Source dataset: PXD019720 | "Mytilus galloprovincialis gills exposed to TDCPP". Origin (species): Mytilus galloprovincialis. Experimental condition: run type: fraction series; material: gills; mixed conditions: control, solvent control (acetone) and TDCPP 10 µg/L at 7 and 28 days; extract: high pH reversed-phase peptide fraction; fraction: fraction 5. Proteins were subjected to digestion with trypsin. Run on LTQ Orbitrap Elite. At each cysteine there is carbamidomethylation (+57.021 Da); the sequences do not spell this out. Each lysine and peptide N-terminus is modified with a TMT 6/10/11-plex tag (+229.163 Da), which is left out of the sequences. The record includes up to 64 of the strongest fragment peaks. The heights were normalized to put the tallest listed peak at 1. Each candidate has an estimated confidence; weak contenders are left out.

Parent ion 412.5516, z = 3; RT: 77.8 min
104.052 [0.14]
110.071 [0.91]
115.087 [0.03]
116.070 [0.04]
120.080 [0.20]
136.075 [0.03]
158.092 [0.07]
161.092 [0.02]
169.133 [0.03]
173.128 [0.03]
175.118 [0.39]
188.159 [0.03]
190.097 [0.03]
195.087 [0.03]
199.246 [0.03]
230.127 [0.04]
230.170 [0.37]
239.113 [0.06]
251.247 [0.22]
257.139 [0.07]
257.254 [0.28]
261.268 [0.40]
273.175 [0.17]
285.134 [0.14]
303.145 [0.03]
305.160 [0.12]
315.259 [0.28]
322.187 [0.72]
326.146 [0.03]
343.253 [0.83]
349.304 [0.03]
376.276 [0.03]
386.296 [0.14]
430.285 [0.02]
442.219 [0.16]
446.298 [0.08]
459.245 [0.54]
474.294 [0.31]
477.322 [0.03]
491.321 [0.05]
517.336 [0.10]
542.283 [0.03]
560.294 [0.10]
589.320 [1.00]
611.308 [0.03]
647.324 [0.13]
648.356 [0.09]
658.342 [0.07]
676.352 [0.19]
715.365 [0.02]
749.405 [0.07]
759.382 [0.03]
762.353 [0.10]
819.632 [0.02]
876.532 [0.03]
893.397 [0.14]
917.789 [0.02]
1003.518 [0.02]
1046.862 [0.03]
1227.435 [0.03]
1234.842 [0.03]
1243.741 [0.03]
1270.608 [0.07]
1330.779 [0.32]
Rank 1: LMDSTHFR
Estimated probability: 99%
Modifications: only the fixed ones
Error: -0.1 ppm
Share of listed intensity explained: 75%
Cleavages seen: 7 of 7
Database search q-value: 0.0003
Order taken from the database: none
Assignments: 175.12 (y1 +R) | 322.19 (y2 +F) | 459.25 (y3 +H) | 230.13 (y3++) | 560.29 (y4 +T) | 647.32 (y5 +S) | 762.35 (y6 +D) | 893.40 (y7 +M) | 343.25 (b1 +L) | 474.29 (b2 +M) | 589.32 (b3 +D) | 676.35 (b4 +S) | 158.09 (y1-NH3) | 305.16 (y2-NH3) | 442.22 (y3-NH3) | 542.28 (y4-H2O) | 658.34 (b4-H2O) | 759.38 (b5-H2O) | 315.26 (a1) | 446.30 (a2) | 648.36 (a4) | 239.11 (internal-TH) | 257.14 (internal-HF-CO) | 285.13 (internal-HF) | 326.15 (internal-STH) | 104.05 (imm M) | 110.07 (imm H) | 120.08 (imm F) | 230.17 (cleaved tag)